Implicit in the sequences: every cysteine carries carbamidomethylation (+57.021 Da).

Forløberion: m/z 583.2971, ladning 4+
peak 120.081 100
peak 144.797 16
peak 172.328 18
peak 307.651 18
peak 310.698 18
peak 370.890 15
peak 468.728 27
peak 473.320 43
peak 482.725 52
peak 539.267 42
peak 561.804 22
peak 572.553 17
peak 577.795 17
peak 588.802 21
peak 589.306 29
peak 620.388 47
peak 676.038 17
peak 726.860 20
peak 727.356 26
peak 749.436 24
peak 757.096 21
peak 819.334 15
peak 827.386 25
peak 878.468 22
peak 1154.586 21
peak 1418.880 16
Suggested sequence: (+43.01)-FDARFFHLVFEEEFGRIK
How sure: 35%
Matched peaks: imm. F 120.081, b7(2+) 482.725, y5 620.388, y4 473.320, b8(2+) 539.267, b9(2+) 13C 589.306, b11(2+) 13C 727.356, b6 827.386, y6 749.436, y7 878.468, y9 1154.586, b9(2+) 588.802, b11(2+) 726.860, y5(2+) 310.698, y9(2+) 577.795

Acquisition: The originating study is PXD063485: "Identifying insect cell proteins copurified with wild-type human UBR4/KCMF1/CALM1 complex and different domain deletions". Derived from Trichoplusia ni. Sample details: strain: High Five cells; material: purified recombinant human UBR4/KCMF1/CALM1 complex with copurified insect proteins; extract: HisTrap affinity and size-exclusion purification. Peptides were produced with trypsin as the protease. Fragmentation was carried out by HCD, with Orbitrap Exploris 480 as the instrument.